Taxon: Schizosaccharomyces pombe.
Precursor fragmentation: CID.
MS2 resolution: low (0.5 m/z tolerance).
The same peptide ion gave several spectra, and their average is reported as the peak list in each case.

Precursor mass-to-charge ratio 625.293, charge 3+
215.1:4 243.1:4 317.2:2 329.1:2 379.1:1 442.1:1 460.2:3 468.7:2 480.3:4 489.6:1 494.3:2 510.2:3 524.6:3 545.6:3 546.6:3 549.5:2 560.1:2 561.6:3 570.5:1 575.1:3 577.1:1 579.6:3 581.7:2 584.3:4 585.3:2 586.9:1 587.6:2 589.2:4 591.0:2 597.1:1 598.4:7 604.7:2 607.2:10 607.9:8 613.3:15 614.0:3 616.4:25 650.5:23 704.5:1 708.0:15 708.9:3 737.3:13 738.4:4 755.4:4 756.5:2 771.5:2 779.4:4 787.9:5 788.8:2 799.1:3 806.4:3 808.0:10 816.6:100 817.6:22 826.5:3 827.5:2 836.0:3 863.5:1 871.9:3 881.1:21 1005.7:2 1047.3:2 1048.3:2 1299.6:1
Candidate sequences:
  IEGC(cam)DSKEEAQFYLGK (prob. 99%)
Calculated monoisotopic mass: 1872.8564 Da; Order not shown by the fragments: K7-E9, Q11-F12, G15-K16
Ions assigned:
- 317.2: y3
- 480.3: y4
- 755.4: y6
- 826.5: y7
- 607.2: y10^2
- 650.5: y11^2
- 708.0: y12^2
- 787.9: y13^2
- 816.6: y14^2
- 881.1: y15^2
- 243.1: b2
- 575.1: b5
- 836.0: b14^2
- 737.3: y6-18
- 871.9: y15-18^2
- 215.1: a2
- 756.5: y6 13C
- 827.5: y7 13C